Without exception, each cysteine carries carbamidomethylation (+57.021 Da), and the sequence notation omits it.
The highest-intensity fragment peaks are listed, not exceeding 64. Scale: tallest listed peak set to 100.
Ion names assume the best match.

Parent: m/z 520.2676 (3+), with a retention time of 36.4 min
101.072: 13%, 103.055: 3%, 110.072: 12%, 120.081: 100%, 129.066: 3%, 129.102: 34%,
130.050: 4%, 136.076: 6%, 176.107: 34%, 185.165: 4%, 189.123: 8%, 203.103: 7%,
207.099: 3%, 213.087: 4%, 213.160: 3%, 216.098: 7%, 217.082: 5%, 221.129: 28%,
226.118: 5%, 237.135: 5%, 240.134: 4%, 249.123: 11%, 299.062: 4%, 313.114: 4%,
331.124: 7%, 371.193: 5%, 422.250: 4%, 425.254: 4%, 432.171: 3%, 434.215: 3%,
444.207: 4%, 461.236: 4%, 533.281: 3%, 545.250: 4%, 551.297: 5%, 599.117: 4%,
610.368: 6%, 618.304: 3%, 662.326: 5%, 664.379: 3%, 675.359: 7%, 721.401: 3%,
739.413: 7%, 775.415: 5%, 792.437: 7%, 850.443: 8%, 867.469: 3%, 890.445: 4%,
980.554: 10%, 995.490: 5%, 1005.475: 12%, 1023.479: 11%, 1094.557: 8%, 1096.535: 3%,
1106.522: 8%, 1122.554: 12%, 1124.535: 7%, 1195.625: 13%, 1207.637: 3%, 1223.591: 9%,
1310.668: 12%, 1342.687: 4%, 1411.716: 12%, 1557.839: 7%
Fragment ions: 101.072 [immonium Q], 110.072 [immonium H], 120.081 [immonium F], 185.165 [internal-VI-CO], 189.123 [y2], 213.160 [internal-VI], 216.098 [internal-SQ], 217.082 [internal-TD], 221.129 [a2], 237.135 [internal-HV], 249.123 [b2], 313.114 [internal-DSQ-H2O], 331.124 [internal-DSQ], 371.193 [internal-LQE], 422.250 [internal-GKHV], 425.254 [y4], 432.171 [internal-TDSQ], 444.207 [internal-DSQL], 610.368 [y6], 721.401 [y7-H2O], 739.413 [y7], 850.443 [y8-NH3], 867.469 [y8], 980.554 [y9], 1310.668 [y12], 1411.716 [y13]
Suggested sequence: FTDSQLQEGKHVIG
Estimated confidence: confident, 99%
Lower-ranked matches: none found
Mods: none | Calculated monoisotopic mass: 1557.7787 Da | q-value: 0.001 | Protein match: Transgelin (Tagln, P37804) | Position in protein: 163-176 | Measured neutral mass: 1557.781 Da | Order taken from the database: D3-Q5, G9-K10, H11-V12, I13-G14

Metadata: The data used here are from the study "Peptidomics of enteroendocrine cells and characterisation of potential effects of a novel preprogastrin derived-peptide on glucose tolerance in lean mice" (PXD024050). Origin (species): Mus musculus. Peptides analyzed as is, no protease digest. Instrument of acquisition: Q Exactive.